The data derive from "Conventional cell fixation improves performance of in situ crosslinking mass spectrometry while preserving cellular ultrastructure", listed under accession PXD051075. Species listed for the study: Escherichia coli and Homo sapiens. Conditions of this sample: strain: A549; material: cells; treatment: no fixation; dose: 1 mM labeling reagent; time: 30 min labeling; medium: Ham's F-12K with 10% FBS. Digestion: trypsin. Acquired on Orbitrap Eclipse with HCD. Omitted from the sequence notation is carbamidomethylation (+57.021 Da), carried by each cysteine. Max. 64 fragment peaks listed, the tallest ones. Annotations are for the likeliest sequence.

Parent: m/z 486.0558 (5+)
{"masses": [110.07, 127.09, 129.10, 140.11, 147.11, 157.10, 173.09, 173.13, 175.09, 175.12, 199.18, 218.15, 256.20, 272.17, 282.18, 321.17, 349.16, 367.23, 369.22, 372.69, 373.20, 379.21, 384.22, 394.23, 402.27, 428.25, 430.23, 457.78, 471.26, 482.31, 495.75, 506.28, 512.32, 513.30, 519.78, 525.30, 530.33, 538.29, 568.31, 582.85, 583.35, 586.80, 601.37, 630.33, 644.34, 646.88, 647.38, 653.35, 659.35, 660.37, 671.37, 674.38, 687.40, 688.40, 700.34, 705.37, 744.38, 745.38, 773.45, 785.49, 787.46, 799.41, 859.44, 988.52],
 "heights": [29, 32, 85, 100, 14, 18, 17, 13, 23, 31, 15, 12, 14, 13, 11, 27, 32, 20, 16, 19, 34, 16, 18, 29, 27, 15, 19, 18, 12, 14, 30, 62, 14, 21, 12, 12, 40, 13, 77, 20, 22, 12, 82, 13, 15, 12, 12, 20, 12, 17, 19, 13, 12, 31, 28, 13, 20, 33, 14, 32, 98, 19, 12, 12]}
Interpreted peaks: y1 +R = 175.12, y4 +PPH = 506.28, y6 +PK(prop) = 787.46, y6^2 = 394.23, y9^2 +GGH = 519.78, y10^2 +P = 568.31, y10^3 = 379.21, b12^2 = 495.75, b14-18^2 = 586.80, PGGH internal = 349.16, PGGHPK(prop) internal = 630.33, H immonium = 110.07
Best match: MPGGPKPGGGPGLSTPGGHPK(prop)PPHR 0.40